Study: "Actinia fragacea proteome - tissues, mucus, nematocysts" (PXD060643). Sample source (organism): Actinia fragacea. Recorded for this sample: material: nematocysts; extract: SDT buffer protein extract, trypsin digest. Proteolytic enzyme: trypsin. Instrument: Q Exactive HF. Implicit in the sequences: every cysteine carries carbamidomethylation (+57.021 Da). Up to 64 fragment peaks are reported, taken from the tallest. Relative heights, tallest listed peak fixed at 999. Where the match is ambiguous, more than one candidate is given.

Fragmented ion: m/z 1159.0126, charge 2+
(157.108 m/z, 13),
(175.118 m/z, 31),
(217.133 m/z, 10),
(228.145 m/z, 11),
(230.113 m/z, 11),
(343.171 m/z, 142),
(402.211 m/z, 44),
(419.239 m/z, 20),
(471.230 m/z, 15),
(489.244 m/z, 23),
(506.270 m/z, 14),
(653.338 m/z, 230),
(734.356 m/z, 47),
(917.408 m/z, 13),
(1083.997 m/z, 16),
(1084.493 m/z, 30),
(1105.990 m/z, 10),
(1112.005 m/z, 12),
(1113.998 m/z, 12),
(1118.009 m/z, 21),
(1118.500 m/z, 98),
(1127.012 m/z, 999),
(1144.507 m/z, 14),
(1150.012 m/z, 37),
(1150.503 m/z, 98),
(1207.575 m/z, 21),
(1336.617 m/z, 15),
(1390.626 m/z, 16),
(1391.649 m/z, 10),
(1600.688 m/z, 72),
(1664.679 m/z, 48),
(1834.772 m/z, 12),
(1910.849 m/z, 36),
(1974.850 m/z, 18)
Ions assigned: y1 +R (175.118), y3 +PF (419.239), y4 +S (506.270), y5 +F (653.338), y9 (1207.575), y10 +E (1336.617), y15 (1974.850), b2 +RA (228.145), b3 +D (343.171), b4 +Q (471.230), b13 (1664.679), y1-H2O (157.108), y3-NH3 (402.211), y4-NH3 (489.244), y15-CH4SO (1910.849), b8-CH4SO (917.408), b13-CH4SO (1600.688), p-CH4SO²⁺ (1127.012), p-H2O²⁺ (1150.012), p-NH3²⁺ (1150.503)
Ranking:
- RADQAM(+15.99)YEELYYDFSPFR: confident
Mods: oxidation on M6; Calculated mass: 2316.0157 Da; Mass error: -2.2 ppm; Matched intensity: 86%; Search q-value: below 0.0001; From protein: DELTA-actitoxin-Afr1c (A0A515MEN7); Position in protein: 127-144; Stretches of unproven order: R1-A2, A5-E8, L10-D13, P16-F17